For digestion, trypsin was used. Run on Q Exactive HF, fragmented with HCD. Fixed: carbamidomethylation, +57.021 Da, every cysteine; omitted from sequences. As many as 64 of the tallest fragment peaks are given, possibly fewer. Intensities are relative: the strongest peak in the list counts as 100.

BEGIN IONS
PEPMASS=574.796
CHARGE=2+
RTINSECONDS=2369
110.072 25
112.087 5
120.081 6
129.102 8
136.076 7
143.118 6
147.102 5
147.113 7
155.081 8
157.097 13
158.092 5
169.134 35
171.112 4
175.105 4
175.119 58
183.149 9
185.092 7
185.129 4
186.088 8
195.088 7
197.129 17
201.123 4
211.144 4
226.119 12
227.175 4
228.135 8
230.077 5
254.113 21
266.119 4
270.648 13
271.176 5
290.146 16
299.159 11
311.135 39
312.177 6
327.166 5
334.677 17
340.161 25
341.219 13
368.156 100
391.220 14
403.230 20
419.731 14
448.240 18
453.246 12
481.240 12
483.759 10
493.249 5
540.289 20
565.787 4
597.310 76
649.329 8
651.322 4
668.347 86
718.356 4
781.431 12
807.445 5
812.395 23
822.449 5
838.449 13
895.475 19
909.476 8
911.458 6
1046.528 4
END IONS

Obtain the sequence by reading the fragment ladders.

At charge 2+, a precursor m/z of 574.796 gives a neutral mass of 1147.577 Da.

y fragments, read from the C-terminus, starting with one water and one proton (19.018):
y1 175.119: +156.101 = R
y2 290.146: +115.027 = D
y3 403.230: +113.084 = L/I
y4 540.289: +137.059 = H
y5 597.310: +57.021 = G
y6 668.347: +71.037 = A
y7 781.431: +113.084 = L/I
y8 838.449: +57.018 = G
y9 895.475: +57.026 = G
The gap from the last y ion to the whole peptide (MH+) is 253.11, which corresponds to a gap that this step does not resolve

The b series goes from the N-terminus, and its starting value is a proton (1.007):
b ion 254.113: +253.106 = a gap that this step does not resolve
b ion 311.135: +57.022 = G
b ion 368.156: +57.021 = G
b ion 481.240: +113.084 = L/I

The steps fix <gap 253.106>GGLAGHLDR, where a mass stands for residues that they leave open. Read L as L or I.

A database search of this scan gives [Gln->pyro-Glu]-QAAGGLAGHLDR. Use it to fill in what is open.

Gap 253.106 -> [Gln->pyro-Glu]-QAA (253.106)
Total: 1147.573 Da calculated, 1147.577 Da from the precursor.

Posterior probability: 99%
Fragment ions:
mz,ion
110.072,imm H
112.087,imm R-17
143.118,int GL-28
155.081,a2
158.092,y1-17
171.112,int GL
175.119,y1
185.129,int LA
186.088,int AGG
195.088,int GH
226.119,a3
228.135,int GGL
254.113,b3
290.146,y2
311.135,b4
334.677,y6(2+)
340.161,a5
368.156,b5
391.220,y7(2+)
403.230,y3
419.731,y8(2+)
448.240,y9(2+)
453.246,a6
481.240,b6
483.759,y10(2+)
540.289,y4
565.787,prec-18(2+)
597.310,y5
651.322,y6-17
668.347,y6
781.431,y7
838.449,y8
895.475,y9